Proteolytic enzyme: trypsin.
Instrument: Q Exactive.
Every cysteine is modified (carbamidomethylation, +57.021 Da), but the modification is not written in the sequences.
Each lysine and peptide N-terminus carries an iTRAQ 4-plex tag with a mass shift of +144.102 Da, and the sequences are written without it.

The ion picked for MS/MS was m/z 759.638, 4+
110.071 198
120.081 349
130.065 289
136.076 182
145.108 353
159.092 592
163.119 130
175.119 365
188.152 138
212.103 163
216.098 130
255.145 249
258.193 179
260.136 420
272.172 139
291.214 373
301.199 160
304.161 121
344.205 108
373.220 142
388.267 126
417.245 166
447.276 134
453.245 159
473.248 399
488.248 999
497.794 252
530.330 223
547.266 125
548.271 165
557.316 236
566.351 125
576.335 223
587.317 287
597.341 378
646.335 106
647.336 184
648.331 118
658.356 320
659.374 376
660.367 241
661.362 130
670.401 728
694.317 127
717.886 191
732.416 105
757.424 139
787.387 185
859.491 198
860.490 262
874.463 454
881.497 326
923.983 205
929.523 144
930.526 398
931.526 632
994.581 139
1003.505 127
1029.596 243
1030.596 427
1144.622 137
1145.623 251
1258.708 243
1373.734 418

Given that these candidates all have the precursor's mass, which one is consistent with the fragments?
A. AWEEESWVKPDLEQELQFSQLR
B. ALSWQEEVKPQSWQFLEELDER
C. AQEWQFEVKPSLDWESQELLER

C. Matched ions (b and y): 1 for A, 2 for B and 13 for C.

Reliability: 99%
Interpreted peaks:
120.081	imm F
145.108	whole tag
159.092	imm W
175.119	y1
188.152	a1
304.161	y2
344.205	b2
417.245	y3
473.248	b3
530.330	y4
658.356	y15^3
659.374	y5
717.886	b9^2
787.387	b5
874.463	y7
923.983	b13^2
1003.505	y8